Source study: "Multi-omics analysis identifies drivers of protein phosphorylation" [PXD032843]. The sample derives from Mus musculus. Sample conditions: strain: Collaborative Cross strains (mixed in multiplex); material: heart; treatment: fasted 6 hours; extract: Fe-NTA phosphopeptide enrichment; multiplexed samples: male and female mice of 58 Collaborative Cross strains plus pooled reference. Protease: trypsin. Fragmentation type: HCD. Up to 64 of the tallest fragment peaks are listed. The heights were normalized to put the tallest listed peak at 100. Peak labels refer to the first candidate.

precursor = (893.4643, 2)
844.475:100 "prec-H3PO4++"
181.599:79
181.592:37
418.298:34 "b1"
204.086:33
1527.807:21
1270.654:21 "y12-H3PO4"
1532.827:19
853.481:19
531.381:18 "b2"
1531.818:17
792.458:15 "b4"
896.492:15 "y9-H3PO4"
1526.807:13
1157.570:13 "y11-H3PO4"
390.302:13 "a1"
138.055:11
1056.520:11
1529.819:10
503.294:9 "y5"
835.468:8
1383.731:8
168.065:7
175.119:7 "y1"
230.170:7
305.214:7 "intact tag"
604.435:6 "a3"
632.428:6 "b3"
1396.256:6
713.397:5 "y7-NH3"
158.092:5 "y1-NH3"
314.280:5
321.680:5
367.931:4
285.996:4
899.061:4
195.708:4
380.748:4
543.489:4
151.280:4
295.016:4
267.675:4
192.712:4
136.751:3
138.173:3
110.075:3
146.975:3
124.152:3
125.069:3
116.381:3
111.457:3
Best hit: [TMTpro]-ILTC[Carbamidomethyl]PS[Phospho]NLGTGLR
Estimated confidence: very likely, 95%
Also possible: [TMTpro]-ILTC[Carbamidomethyl]PSNLGT[Phospho]GLR [long shot, 5%]
Calculated mass: 1784.9181 Da | Intensity explained: 42% | Backbone bonds with an ion: 6 of 12 | Peptide ends: one end was not made by the enzyme | Residues the ladder does not order: P5-L8, G9-L12